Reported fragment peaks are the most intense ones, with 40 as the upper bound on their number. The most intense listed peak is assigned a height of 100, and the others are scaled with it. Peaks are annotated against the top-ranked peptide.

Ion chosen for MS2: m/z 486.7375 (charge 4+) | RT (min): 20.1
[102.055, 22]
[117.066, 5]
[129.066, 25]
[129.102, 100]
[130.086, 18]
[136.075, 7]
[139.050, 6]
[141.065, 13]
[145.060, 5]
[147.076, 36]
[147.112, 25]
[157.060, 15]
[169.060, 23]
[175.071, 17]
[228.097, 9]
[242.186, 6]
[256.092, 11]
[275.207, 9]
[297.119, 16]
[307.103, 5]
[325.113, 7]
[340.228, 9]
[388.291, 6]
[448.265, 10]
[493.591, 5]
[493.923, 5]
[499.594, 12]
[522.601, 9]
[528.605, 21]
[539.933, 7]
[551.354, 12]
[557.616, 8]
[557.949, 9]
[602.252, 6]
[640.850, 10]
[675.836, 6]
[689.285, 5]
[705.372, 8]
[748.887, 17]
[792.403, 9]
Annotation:
147.112,y1
275.207,y2
388.291,y3
551.354,y4
340.228,y5^2
448.265,y7^2
640.850,y11^2
705.372,y12^2
748.887,y13^2
499.594,y13^3
792.403,y14^2
528.605,y14^3
557.616,y15^3
129.102,y1-H2O
130.086,y1-NH3
169.060,b2-H2O
256.092,b3-H2O
102.055,a1
117.066,GS-CO internal
145.060,GS internal
147.076,SS-CO internal
157.060,SS-H2O internal
175.071,SS internal
242.186,LK internal
136.075,imm Y
557.949,y15^3 M+1
First choice: EGSSSSEGRGDTDKYLKK (near certain)
PTMs: none | Chemical formula: C79H130N24O33 | Mass error: -1.2 ppm | Matched intensity: 78% | Bonds covered: 11 of 17 | Source protein: Splicing factor, arginine/serine-rich 19 (SCAF1, Q9H7N4) | Position in protein: 1193-1210 | Protein's organism: Homo sapiens | Order taken from the database: E1-S3, G8-D11, T12-D13

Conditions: Organism(s): Homo sapiens. Sample details: method: strong cation exchange fractionation; extract: strong cation exchange peptide fraction; fraction: SCX fraction 5. The peptides come from proteins digested with trypsin. Precursors were fragmented using HCD.